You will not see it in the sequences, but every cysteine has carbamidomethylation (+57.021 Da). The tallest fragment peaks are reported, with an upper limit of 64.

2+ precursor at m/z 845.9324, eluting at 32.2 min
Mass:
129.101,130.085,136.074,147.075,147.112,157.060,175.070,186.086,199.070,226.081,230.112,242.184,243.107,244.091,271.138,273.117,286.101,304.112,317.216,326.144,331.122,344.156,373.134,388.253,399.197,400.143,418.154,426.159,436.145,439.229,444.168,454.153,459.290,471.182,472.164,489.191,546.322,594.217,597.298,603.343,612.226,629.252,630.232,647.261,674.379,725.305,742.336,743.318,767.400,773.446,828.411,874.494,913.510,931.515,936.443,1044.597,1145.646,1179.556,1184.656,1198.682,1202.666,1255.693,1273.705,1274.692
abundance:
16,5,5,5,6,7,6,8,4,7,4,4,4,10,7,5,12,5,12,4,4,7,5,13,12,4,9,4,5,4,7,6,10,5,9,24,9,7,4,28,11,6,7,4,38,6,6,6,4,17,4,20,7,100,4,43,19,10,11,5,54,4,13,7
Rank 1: SSENAGTLGTVAGSAAGLK
Conf.: confident, 99%
PTMs: none; Elemental formula: C69H119N21O28; Monoisotopic mass: 1689.8533 Da; Precursor mass error: -1.8 ppm; Bonds covered: 16 of 18; Protein: Multifunctional protein CAD (CAD, P27708); Organism: Homo sapiens; Observed mass: 1689.850 Da
Fragment assignments: 129.101 [y1-H2O]; 130.085 [y1-NH3]; 147.075 [a2]; 147.112 [y1]; 157.060 [b2-H2O]; 175.070 [b2]; 186.086 [internal-NA]; 226.081 [internal-EN-H2O]; 230.112 [internal-AGT]; 242.184 [y2-H2O]; 243.107 [internal-NAG]; 244.091 [internal-EN]; 286.101 [b3-H2O]; 304.112 [b3]; 317.216 [y3]; 331.122 [internal-SEN]; 344.156 [internal-NAGT]; 388.253 [y4]; 400.143 [b4-H2O]; 418.154 [b4]; 459.290 [y5]; 471.182 [b5-H2O]; 472.164 [b5-NH3]; 489.191 [b5]; 546.322 [y6]; 603.343 [y7]; 629.252 [b7-H2O]; 630.232 [b7-NH3]; 647.261 [b7]; 674.379 [y8]; 742.336 [b8-H2O]; 743.318 [b8-NH3]; 773.446 [y9]; 874.494 [y10]; 913.510 [y11-H2O]; 931.515 [y11]; 1044.597 [y12]; 1145.646 [y13]; 1184.656 [y14-H2O]; 1202.666 [y14]; 1255.693 [y15-H2O]; 1273.705 [y15]

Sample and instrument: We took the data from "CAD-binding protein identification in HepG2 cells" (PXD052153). The sample was prepared from Homo sapiens. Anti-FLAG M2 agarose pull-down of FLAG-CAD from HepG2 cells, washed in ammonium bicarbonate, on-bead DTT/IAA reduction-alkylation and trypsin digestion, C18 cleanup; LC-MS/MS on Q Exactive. Sample conditions: strain: HepG2; material: cell lysate; genotype: stable expression of FLAG-tagged CAD; treatment: pull-down with bait FLAG-CAD; extract: anti-FLAG M2 affinity purification, on-bead tryptic digest. Proteins were digested with trypsin. MS/MS on Q Exactive, fragmentation by HCD.